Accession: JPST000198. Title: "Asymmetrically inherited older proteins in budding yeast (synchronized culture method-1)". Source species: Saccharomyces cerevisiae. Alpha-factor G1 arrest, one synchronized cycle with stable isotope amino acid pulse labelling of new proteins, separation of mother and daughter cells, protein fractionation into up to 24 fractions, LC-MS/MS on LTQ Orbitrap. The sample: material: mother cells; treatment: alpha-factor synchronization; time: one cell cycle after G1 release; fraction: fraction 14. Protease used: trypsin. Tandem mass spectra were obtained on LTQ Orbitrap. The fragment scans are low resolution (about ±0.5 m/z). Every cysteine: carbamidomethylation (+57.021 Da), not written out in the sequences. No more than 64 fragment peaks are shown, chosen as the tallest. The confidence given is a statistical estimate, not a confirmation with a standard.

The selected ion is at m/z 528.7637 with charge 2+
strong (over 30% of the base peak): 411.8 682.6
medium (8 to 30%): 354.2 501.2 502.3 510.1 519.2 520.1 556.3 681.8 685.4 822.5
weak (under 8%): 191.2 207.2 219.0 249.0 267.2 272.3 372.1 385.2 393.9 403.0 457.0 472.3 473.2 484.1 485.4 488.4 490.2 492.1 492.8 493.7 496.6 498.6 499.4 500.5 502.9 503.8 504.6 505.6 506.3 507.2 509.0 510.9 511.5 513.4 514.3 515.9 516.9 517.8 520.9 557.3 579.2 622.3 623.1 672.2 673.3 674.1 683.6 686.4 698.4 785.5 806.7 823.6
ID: SFHEGNLPR
Probability: 99%
Elemental formula: C46H69N15O14; Monoisotopic mass: 1055.5148 Da; Explained intensity: 52%; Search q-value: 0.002; Taxon: Saccharomyces cerevisiae
Fragment assignments:
m/z 411.8: y7²⁺
m/z 685.4: y6
m/z 556.3: y5
m/z 520.1: parent-H2O²⁺
m/z 501.2: b4
m/z 822.5: y7
m/z 354.2: b3-H2O
m/z 372.1: b3
m/z 785.5: b7
m/z 499.4: y4
m/z 272.3: y2
m/z 686.4: y6+i
m/z 385.2: y3
m/z 557.3: y5+i
m/z 672.2: b6
m/z 823.6: y7+i
m/z 500.5: y4+i